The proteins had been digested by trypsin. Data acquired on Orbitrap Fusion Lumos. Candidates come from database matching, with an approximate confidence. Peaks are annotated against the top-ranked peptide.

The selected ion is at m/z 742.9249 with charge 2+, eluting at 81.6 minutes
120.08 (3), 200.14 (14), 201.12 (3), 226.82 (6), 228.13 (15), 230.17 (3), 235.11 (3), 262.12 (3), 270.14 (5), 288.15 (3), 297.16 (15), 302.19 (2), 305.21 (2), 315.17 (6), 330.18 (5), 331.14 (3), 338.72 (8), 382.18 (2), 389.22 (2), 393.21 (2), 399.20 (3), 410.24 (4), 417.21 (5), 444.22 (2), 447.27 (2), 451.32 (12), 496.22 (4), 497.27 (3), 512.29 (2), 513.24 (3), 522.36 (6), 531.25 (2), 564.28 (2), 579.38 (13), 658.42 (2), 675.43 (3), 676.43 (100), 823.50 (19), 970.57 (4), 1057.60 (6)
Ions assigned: y1 (451.32) | y2 (522.36) | y3 (579.38) | y4 (676.43) | y5 (823.50) | y6 (970.57) | y7 (1057.60) | b2 (228.13) | b3 (315.17) | y4-H2O (658.42) | b3-H2O (297.16) | b4-H2O (410.24) | b5-H2O (497.27) | a2 (200.14) | internal IS (201.12) | internal SF (235.11) | internal SLS-H2O (270.14) | internal SLS (288.15) | internal SFF (382.18) | imm. F (120.08) | intact tag (305.21)
Candidate sequences:
  NISLSFFPGAK(tmtpro) [99%]
Modifications: a TMTpro tag on K11
Error: -0.5 ppm
Share of listed intensity explained: 80%
Bonds covered: 9 of 10
Measured neutral mass: 1483.835 Da